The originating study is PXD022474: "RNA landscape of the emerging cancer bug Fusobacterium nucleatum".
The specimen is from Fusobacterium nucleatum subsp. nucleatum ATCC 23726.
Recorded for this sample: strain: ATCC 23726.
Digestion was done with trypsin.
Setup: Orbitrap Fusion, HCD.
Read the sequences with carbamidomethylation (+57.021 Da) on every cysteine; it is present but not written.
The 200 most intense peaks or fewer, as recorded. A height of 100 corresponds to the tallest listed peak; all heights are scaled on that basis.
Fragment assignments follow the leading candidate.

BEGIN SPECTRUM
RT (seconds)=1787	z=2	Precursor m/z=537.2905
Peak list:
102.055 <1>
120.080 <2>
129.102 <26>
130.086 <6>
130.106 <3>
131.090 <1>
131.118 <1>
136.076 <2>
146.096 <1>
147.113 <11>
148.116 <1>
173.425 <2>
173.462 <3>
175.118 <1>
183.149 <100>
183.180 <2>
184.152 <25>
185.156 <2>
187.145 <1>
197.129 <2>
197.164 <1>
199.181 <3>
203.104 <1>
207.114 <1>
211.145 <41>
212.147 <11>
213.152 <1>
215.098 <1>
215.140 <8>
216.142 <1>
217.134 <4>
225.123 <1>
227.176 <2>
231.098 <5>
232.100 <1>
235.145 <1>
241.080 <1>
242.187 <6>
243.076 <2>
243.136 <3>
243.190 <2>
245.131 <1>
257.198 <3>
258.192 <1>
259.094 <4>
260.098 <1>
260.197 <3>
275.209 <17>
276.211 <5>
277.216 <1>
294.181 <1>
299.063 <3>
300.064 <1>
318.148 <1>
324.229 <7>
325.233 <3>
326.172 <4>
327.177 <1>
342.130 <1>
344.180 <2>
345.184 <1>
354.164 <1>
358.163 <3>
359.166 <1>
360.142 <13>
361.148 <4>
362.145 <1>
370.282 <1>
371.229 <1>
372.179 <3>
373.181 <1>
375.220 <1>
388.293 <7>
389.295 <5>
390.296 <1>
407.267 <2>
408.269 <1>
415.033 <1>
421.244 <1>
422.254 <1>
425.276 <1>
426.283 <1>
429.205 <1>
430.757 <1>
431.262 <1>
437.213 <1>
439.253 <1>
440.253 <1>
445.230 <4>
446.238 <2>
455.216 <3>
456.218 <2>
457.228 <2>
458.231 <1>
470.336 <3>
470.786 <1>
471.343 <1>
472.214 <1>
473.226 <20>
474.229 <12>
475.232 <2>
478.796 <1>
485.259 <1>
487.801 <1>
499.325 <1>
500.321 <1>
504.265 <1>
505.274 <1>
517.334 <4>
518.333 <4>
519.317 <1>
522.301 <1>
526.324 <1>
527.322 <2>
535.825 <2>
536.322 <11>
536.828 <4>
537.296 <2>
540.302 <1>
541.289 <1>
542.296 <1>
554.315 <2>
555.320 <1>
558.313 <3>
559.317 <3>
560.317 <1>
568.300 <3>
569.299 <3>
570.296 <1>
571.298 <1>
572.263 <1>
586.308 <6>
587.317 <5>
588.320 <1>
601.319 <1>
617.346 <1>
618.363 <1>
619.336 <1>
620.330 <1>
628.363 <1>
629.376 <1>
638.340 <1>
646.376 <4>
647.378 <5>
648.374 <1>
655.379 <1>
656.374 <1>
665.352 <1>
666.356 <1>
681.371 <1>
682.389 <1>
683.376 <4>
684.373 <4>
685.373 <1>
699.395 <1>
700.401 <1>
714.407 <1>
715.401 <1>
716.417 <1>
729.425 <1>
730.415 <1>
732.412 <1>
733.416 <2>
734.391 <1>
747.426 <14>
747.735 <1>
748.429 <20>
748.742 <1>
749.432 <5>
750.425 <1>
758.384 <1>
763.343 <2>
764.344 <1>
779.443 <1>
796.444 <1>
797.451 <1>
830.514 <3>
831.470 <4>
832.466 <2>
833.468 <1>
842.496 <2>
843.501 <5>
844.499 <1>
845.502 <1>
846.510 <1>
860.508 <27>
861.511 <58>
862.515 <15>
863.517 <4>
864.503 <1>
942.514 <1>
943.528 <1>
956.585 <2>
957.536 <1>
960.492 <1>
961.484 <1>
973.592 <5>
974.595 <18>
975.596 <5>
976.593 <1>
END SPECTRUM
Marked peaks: 147.11 y1 | 260.20 y2 | 375.22 y3 | 504.27 y4 | 617.35 y5 | 716.42 y6 | 960.49 y8 | 243.14 b2 | 358.16 b3 | 457.23 b4 | 129.10 y1-H2O | 130.09 y1-NH3 | 242.19 y2-H2O | 699.40 y6-NH3 | 225.12 b2-H2O | 215.14 a2 | 102.06 imm. E | 130.11 y1-H2O M+1 | 131.09 y1-NH3 M+1 | 148.12 y1 M+1 | 216.14 a2 M+1 | 243.19 y2-H2O M+1 | 359.17 b3 M+1 | 458.23 b4 M+1 | 700.40 y6-NH3 M+1
Leading candidate: IEDVLEDIK
Assignment confidence: 90%
Modified residues: none
Molecular formula: C47H80N10O18
Bond coverage: 8 of 8
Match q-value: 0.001
Species: Fusobacterium nucleatum
Neutral mass: 1072.566 Da